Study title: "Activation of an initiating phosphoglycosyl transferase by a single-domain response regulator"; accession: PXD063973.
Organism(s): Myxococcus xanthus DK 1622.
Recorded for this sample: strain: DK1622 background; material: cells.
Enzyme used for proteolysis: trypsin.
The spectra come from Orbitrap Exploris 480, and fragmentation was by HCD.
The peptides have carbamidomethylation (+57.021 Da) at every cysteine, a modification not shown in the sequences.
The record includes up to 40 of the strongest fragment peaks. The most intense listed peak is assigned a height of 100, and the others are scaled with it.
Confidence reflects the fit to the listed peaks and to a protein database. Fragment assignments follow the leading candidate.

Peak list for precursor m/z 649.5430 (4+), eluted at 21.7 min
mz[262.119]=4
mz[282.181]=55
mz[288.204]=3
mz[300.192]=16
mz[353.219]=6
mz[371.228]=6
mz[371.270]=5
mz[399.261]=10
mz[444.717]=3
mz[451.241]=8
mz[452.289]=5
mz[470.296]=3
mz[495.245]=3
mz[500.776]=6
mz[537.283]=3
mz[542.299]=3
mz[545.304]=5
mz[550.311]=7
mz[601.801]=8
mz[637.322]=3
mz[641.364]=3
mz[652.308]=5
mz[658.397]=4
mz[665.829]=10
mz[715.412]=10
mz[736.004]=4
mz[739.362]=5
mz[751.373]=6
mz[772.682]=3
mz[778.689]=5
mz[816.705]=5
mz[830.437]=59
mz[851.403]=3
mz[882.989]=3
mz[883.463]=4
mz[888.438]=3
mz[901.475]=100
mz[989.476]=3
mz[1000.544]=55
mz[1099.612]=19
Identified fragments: 537.283 is y5, 652.308 is y6, 751.373 is y7, 888.438 is y8, 444.717 is y8(2+), 989.476 is y9, 495.245 is y9(2+), 601.801 is y12(2+), 637.322 is y13(2+), 665.829 is y14(2+), 739.362 is y15(2+), 778.689 is y23(3+), 816.705 is y24(3+), 262.119 is b2
Possible identities:
1. FNEDGTHDTTFGAGGVTHVDFGTGR: very likely, 90%
Modifications: none
Chemical formula: C111H159N33O40
Monoisotopic mass: 2594.1422 Da
Share of listed intensity explained: 14%
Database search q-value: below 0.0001
Precursor neutral mass: 2594.143 Da
Order taken from the database: E3-T10, G14-V16, F21-R25
Likely also present: VTVVANGIQEIR/2 at m/z 649.87, with 288.204 is y2, 300.192 is b3, 399.261 is b4, 470.296 is b5, 545.304 is y4, 641.364 is b7, 715.412 is y6